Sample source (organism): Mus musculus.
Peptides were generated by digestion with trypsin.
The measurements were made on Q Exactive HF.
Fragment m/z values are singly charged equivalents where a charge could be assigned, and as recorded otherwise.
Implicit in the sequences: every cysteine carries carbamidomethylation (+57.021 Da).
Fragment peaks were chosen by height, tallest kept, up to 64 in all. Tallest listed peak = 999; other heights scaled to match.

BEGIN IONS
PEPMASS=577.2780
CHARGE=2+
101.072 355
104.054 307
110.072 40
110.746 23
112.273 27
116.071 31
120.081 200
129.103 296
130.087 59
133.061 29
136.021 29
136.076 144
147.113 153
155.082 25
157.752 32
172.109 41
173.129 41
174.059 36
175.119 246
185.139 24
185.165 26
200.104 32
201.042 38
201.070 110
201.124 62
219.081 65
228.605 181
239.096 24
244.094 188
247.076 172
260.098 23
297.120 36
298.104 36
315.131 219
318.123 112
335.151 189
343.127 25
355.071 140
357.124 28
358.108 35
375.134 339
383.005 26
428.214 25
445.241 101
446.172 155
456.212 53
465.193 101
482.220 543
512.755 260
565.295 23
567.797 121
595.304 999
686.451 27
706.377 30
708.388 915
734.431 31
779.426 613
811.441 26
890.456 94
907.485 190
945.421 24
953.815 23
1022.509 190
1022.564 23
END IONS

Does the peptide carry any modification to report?
No.

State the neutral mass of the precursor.
Multiplying (m/z − 1.00728) by 2 gives a neutral mass of 1152.541 Da.

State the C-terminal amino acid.
Residue: arginine (R).

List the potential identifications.
MDQAIIFCR (confidence 99%)

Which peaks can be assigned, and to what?
imm(Q) = 101.072, imm(M) = 104.054, imm(F) = 120.081, QA-CO internal = 172.109, y1 = 175.119, QA internal = 200.104, a2 = 219.081, DQ internal = 244.094, b2 = 247.076, DQA internal = 315.131, y2-NH3 = 318.123, y2 = 335.151, b3-H2O = 357.124, b3-NH3 = 358.108, b3 = 375.134, DQAI internal = 428.214, b4 = 446.172, y3-NH3 = 465.193, y3 = 482.220, y4 = 595.304, y5 = 708.388, y6 = 779.426, y7-NH3 = 890.456, y7 = 907.485, y8 = 1022.509

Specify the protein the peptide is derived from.
ATP-dependent RNA helicase DDX1 (Ddx1, Q91VR5), residues 506 to 514.

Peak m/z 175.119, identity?
The ion at m/z 175.119 is y1, corresponding to the last residue (R), charge 1+.